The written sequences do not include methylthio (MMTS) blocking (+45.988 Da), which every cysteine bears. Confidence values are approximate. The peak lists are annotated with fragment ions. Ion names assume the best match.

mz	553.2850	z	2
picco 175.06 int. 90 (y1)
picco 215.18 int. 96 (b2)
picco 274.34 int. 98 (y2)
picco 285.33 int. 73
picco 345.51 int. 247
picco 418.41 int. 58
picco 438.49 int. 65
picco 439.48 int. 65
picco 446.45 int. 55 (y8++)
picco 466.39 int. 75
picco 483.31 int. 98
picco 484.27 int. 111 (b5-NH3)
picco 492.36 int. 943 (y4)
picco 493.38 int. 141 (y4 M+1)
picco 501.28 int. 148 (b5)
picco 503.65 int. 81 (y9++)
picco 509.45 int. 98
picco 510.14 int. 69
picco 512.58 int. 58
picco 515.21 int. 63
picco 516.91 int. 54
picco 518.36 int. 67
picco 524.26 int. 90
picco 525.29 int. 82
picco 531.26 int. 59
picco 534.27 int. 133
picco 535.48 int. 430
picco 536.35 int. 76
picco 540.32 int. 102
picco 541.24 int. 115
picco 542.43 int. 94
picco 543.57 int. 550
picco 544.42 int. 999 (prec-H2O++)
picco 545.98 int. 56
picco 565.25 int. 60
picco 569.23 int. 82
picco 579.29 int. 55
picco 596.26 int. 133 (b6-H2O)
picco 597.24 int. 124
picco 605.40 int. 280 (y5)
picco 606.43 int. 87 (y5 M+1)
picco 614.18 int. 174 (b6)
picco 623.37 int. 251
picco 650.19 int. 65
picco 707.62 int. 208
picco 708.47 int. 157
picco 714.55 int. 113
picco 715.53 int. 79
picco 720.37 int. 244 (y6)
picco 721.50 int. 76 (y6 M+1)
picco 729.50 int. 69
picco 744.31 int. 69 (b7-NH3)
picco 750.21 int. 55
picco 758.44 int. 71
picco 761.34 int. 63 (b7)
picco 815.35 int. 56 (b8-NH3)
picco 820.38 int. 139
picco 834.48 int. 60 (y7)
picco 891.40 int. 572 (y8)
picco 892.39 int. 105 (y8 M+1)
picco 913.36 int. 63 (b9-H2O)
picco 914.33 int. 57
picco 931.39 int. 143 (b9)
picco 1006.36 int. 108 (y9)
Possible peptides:
#1 VDGNDIFAVR, 99%
Precursor mass error: -0.8 ppm | Share of listed intensity explained: 53% | Bond coverage: 9 of 9 | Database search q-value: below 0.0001 | Protein: 2-oxoisovalerate dehydrogenase subunit alpha (BEMITA_LOCUS6867, A0A9P0A727) | Organism: Bemisia tabaci | Neutral mass: 1104.555 Da | Stretches of unproven order: none

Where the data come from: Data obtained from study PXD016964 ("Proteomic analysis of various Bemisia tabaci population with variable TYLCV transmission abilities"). The sample originates from Bemisia tabaci. Proteins were proteolysed with trypsin. Instrument = LTQ Orbitrap Velos. Expect fragment mass errors of up to 0.5 m/z.